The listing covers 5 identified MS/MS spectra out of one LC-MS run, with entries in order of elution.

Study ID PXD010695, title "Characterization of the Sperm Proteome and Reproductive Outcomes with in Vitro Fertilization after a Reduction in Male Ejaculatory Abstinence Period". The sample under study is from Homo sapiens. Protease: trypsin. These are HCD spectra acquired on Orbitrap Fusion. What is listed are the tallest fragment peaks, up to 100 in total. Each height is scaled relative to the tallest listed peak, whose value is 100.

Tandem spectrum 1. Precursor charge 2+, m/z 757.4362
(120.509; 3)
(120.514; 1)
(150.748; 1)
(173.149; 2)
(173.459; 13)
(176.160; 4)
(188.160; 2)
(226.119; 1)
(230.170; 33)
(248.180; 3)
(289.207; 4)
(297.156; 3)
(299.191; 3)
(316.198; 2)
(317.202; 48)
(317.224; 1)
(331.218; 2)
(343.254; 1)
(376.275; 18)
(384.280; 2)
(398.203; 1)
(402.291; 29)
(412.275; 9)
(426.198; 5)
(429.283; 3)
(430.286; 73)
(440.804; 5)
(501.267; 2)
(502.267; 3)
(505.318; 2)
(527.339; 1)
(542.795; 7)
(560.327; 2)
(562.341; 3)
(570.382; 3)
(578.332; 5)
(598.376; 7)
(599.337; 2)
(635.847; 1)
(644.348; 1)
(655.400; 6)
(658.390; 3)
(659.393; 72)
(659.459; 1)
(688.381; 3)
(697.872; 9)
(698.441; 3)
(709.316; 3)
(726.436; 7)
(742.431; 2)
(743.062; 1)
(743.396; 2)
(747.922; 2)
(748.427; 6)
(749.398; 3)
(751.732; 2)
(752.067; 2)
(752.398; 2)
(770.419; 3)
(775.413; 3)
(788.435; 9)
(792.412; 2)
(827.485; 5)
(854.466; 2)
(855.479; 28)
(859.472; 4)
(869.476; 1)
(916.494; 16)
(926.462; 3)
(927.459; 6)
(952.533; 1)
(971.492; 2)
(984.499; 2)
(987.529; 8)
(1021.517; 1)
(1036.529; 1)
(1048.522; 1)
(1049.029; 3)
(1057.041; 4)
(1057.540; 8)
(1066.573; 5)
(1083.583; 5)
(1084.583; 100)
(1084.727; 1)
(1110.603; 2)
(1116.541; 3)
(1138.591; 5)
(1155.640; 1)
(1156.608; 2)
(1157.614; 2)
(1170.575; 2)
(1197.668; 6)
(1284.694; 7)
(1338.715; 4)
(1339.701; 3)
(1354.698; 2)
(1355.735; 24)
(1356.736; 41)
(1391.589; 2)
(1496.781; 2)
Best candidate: (tmt)-SIPAGAEPGEK(tmt)
Match probability: 0.99
Identified fragments: 1084.583 [y9], 430.286 [b2], 659.393 [y4], 317.202 [b1], 230.170 [tag ion], 402.291 [a2], 855.479 [b7], 376.275 [y1], 916.494 [y7], 412.275 [b2-H2O], 788.435 [y5], 987.529 [y8], 726.436 [b6], 542.795 [y9^2+], 598.376 [b4], 1197.668 [y10], 748.427 [p-H2O^2+], 655.400 [b5], 426.198 [internal PAGAE], 1066.573 [y9-H2O], 1138.591 [b10], 827.485 [a7], 859.472 [y6], 289.207 [a1], 770.419 [y5-H2O], 570.382 [a4], 698.441 [a6], 562.341 [y3], 297.156 [internal PAGA], 599.337 [y10^2+], 505.318 [y2], 1110.603 [a10], 226.119 [internal PAG], 952.533 [b8], 527.339 [b3]
Likely also present: (tmt)-TTQQSPEDC(cam)DFK(tmt)K(tmt), 3+, precursor 757.74. Ions: 560.327 [b3], 688.381 [b4], 775.413 [b5], 1116.541 [b8], 1391.589 [b10], 1496.781 [y8]

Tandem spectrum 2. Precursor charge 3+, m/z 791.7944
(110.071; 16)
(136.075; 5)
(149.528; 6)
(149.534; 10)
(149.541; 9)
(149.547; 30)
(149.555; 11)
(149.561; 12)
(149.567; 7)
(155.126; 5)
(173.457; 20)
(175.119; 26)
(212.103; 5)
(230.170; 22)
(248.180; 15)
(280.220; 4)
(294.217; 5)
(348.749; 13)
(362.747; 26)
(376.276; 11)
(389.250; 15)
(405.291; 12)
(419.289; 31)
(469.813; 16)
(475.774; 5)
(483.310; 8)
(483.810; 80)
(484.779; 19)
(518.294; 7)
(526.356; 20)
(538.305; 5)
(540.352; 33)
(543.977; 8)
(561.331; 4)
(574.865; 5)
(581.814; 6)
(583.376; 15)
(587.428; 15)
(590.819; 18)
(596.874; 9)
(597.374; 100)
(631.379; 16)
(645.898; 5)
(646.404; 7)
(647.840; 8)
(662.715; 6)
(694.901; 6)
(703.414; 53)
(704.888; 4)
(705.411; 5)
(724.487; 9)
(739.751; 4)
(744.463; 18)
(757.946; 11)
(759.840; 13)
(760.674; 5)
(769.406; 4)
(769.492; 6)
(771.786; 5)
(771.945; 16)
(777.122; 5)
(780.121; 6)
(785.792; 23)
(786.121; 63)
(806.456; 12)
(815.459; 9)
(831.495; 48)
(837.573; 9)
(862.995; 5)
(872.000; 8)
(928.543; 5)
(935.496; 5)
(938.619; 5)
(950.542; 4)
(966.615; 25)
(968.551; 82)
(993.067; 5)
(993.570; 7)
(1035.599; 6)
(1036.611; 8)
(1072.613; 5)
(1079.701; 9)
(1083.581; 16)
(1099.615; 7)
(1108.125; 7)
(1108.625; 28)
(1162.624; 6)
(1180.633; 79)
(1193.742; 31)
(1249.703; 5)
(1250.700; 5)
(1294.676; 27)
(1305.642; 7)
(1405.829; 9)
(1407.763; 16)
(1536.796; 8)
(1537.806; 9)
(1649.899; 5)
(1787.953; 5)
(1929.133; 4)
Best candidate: (tmt)-K(tmt)HLEINPDHSIIETLR
Match probability: 0.99
Identified fragments: 597.374 [b6^2+], 968.551 [y8], 483.810 [b4^2+], 1180.633 [y10], 786.121 [p-NH3^3+], 703.414 [b8^2+], 831.495 [y7], 540.352 [b5^2+], 1193.742 [b6], 419.289 [b3^2+], 1294.676 [y11], 175.119 [y1], 362.747 [b2^2+], 966.615 [b4], 785.792 [p-H2O^3+], 230.170 [tag ion], 484.779 [y8^2+], 744.463 [y6], 590.819 [y10^2+], 1407.763 [y12], 631.379 [y5], 110.071 [imm(H)], 1083.581 [y9], 771.945 [b9^2+], 587.428 [b1], 389.250 [y3], 806.456 [b10-H2O^2+], 724.487 [b2], 1079.701 [b5], 1537.806 [y13 isotope], 837.573 [b3], 1405.829 [b8], 815.459 [b10^2+], 872.000 [b11^2+], 647.840 [y11^2+], 1536.796 [y13], 518.294 [y4], 646.404 [b7^2+ isotope], 993.570 [b13^2+ isotope], 1162.624 [y10-H2O], 694.901 [b8-NH3^2+], 581.814 [y10-H2O^2+], 212.103 [internal NP], 294.217 [b1^2+], 938.619 [a4], 993.067 [b13^2+], 1649.899 [y14], 645.898 [b7^2+], 928.543 [b12^2+], 475.774 [y8-H2O^2+], 862.995 [b11-H2O^2+], 950.542 [y8-H2O]

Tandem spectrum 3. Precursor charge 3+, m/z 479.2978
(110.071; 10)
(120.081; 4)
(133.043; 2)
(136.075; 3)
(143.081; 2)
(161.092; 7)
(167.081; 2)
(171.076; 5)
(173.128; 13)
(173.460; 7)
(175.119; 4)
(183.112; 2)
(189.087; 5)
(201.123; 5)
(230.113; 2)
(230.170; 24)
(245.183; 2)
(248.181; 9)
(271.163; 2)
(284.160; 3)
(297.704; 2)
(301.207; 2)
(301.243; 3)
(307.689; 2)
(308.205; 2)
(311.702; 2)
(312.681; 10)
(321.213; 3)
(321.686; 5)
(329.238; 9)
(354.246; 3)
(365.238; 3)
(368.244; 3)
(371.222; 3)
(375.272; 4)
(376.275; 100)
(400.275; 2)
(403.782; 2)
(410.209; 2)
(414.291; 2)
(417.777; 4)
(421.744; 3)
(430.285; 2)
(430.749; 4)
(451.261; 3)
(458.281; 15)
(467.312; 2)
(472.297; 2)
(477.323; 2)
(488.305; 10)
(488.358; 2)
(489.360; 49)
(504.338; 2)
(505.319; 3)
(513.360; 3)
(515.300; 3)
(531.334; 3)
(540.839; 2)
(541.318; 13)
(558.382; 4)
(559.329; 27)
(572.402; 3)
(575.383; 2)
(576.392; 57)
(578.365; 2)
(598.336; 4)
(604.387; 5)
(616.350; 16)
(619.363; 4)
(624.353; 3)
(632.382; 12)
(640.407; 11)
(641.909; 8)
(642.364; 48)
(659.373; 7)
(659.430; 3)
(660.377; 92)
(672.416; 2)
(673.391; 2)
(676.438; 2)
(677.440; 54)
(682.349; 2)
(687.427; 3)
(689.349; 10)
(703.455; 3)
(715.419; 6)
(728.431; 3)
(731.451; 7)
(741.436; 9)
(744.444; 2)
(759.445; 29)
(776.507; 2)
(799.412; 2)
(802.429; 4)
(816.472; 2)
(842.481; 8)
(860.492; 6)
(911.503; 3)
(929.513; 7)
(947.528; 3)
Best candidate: (tmt)-VETTVTSLK(tmt)
Match probability: 0.99
Identified fragments: 376.275 [y1], 660.377 [b4], 576.392 [y3], 677.440 [y4], 489.360 [y2], 642.364 [b4-H2O], 759.445 [b5], 559.329 [b3], 230.170 [tag ion], 458.281 [b2], 173.128 [internal TV-CO], 541.318 [b3-H2O], 632.382 [a4], 329.238 [b1], 741.436 [b5-H2O], 842.481 [b6-H2O], 161.092 [internal TS-CO], 929.513 [b7-H2O], 731.451 [a5], 860.492 [b6], 189.087 [internal TS], 171.076 [internal TS-H2O], 201.123 [internal TV], 558.382 [y3-H2O], 947.528 [b7], 301.243 [a1], 659.430 [y4-H2O], 531.334 [a3], 430.285 [a2], 245.183 [y2^2+], 776.507 [y5], 183.112 [internal TV-H2O]

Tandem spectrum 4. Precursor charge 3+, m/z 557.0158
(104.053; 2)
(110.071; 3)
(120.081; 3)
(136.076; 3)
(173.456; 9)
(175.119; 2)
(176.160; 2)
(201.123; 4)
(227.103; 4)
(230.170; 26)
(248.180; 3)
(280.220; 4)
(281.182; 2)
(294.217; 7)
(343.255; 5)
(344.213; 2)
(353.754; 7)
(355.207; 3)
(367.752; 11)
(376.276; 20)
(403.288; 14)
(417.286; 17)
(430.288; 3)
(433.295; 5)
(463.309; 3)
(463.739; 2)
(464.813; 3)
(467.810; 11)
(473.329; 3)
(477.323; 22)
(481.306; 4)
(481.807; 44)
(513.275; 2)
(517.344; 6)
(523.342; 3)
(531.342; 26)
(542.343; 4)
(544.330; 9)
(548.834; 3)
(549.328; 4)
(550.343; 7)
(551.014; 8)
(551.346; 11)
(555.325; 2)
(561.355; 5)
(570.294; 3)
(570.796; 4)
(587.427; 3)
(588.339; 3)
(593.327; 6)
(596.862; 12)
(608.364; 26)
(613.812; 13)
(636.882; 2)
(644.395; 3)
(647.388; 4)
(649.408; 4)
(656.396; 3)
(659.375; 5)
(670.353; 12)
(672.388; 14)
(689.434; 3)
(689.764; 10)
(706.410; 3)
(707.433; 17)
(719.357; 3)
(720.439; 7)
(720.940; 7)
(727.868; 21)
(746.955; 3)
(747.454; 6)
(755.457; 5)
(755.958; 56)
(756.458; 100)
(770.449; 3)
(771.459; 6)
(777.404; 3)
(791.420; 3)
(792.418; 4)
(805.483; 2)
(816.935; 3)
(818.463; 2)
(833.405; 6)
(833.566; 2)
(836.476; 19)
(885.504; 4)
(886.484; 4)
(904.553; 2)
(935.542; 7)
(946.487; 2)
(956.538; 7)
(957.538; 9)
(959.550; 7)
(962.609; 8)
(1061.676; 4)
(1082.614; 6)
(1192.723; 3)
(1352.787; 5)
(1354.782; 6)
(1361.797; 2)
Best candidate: (tmt)-K(tmt)FVEVMTK(tmt)
Match probability: 0.99
Identified fragments: 481.807 [b4^2+], 230.170 [tag ion], 531.342 [b5^2+], 608.364 [y3], 477.323 [y2], 376.276 [y1], 836.476 [y5], 707.433 [y4], 417.286 [b3^2+], 596.862 [b6^2+], 551.346 [p-NH3^3+], 367.752 [b2^2+], 551.014 [p-H2O^3+], 962.609 [b4], 935.542 [y6], 294.217 [b1^2+], 1082.614 [y7], 647.388 [b7^2+], 1061.676 [b5], 1192.723 [b6], 587.427 [b1], 120.081 [imm(F)], 818.463 [y5-H2O], 104.053 [imm(M)], 833.566 [b3]

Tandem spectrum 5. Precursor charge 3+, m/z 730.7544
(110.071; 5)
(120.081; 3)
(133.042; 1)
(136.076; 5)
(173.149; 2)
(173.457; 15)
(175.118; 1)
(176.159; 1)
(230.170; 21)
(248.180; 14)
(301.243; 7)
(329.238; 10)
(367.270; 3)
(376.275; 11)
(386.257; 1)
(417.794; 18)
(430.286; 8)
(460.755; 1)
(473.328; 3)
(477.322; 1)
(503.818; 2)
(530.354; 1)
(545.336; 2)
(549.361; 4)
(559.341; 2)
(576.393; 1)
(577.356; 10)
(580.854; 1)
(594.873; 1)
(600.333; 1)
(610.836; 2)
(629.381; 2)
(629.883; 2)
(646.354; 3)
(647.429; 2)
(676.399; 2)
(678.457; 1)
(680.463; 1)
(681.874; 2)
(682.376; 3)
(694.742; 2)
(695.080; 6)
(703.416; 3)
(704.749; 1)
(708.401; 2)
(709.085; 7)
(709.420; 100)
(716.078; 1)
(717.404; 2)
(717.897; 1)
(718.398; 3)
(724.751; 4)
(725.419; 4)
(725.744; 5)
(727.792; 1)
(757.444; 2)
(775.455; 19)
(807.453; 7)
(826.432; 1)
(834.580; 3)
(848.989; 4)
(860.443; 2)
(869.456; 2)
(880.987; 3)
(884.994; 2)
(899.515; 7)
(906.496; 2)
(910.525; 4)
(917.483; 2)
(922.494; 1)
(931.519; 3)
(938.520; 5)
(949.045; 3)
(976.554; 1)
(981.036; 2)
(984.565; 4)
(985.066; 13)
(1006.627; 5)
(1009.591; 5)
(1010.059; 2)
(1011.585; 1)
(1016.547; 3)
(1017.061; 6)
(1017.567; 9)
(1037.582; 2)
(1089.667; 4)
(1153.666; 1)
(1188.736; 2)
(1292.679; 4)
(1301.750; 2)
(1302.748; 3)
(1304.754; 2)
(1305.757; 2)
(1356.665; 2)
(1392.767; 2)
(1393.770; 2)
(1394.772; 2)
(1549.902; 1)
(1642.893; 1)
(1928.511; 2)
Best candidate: (tmt)-VTFPTYVM(ox)GDTK(tmt)K(tmt)
Match probability: 0.99
Identified fragments: 709.420 [p-CH4SO^3+], 230.170 [tag ion], 775.455 [b5], 417.794 [y3^2+], 376.275 [y1], 577.356 [b3], 329.238 [b1], 430.286 [b2], 807.453 [y10^2+], 899.515 [y12-CH4SO^2+], 301.243 [a1], 938.520 [b6], 1009.591 [a7], 136.076 [imm(Y)], 1006.627 [y5], 1089.667 [y6-CH4SO], 848.989 [y11-CH4SO^2+], 910.525 [a6], 1292.679 [b10-CH4SO], 724.751 [p-H2O^3+], 549.361 [a3], 931.519 [y12^2+], 120.081 [imm(F)], 367.270 [y2^2+], 834.580 [y3], 880.987 [y11^2+], 503.818 [y5^2+], 708.401 [y8^2+], 1037.582 [b7], 559.341 [b3-H2O], 757.444 [b5-H2O], 676.399 [y8-CH4SO^2+], 1188.736 [y7-CH4SO], 1356.665 [b10], 1153.666 [y6], 1549.902 [y10-CH4SO]